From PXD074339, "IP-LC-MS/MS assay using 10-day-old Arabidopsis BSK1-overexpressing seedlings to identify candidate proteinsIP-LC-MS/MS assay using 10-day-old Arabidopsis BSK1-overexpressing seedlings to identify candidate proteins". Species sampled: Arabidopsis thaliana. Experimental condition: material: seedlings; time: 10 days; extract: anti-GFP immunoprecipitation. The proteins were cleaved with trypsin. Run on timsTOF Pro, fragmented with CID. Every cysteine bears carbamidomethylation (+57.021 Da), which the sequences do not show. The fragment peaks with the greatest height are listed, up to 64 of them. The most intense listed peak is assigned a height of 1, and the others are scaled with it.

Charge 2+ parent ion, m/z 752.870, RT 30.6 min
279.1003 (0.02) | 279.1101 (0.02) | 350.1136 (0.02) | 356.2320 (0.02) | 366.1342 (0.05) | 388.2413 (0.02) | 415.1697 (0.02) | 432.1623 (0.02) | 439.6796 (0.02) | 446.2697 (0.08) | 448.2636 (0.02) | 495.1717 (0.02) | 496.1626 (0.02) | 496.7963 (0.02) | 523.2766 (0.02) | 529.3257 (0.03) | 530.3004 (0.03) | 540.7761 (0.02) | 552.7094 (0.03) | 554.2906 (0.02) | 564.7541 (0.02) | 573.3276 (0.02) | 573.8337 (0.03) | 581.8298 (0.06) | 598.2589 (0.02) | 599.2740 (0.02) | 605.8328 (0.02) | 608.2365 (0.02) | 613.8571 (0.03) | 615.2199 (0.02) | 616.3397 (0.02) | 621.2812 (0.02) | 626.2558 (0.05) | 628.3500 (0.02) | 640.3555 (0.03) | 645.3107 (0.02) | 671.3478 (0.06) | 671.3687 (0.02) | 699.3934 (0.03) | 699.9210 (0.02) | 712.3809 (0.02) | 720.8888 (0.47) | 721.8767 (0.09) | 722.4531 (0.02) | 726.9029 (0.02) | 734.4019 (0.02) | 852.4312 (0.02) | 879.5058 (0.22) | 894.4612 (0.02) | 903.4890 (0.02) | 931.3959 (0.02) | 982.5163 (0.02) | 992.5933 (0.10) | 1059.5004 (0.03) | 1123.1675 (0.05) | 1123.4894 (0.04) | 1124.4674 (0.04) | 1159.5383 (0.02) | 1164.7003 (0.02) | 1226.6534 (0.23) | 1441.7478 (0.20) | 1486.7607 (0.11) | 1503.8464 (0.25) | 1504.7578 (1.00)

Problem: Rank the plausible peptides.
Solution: {"YDSM(+15.99)LGTFKAEVK": "confident"}

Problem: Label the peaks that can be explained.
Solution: parent (1504.7578), y11 (1226.6534), y8 (879.5058), y9 (992.5933), y4 (446.2697), y12++ (671.3478), b3 (366.1342), b5 (626.2558), b9 (1059.5004), a5 (598.2589), b11-H2O++ (621.2812), b8 (931.3959), b2 (279.1003), y9++ (496.7963), b5-H2O (608.2365), internal TFKA (448.2636)